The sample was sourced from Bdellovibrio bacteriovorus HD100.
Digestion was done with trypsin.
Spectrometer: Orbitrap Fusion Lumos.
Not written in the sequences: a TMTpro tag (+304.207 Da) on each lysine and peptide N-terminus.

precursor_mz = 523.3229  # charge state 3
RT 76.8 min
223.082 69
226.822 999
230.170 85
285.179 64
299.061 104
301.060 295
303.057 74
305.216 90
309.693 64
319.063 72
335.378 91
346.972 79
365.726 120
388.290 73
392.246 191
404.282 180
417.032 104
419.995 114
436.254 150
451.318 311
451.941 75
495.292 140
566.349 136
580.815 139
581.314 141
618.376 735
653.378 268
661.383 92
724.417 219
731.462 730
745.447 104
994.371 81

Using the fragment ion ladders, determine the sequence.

The neutral mass of the precursor (m/z 523.3229, 3+) is 1566.947 Da.

From a start of water plus a proton (19.018), the y ions read from the C-terminal end:
y1 451.318: +432.300 = K(+304.21)
y2 566.349: +115.031 = D
y3 653.378: +87.029 = S
y4 724.417: +71.039 = A
Going from the last y ion to the whole peptide (MH+): 843.54 = an unresolved gap

The b series goes from the N-terminus, and its starting value is a proton (1.007):
b1 404.282: +403.275 = V with the terminal +304.21
b3 618.376: +214.094 = a gap that may be D + V (this step gives no order)
b4 731.462: +113.086 = L/I

Across the two ladders, b 731.462 to the complement of y 724.417: 113.08 = L/I

From these steps alone: V<gap 214.094>LLASDK. Each L may be isoleucine.

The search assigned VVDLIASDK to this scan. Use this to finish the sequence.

Gap 214.094 -> VD (214.095)
Total: 1566.948 Da calculated, 1566.947 Da from the precursor.

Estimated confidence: secure
Peak annotations: y(1) 451.318 | y(2) 566.349 | y(3) 653.378 | y(4) 724.417 | b(1) 404.282 | b(3) 618.376 | b(4) 731.462 | whole tag 305.216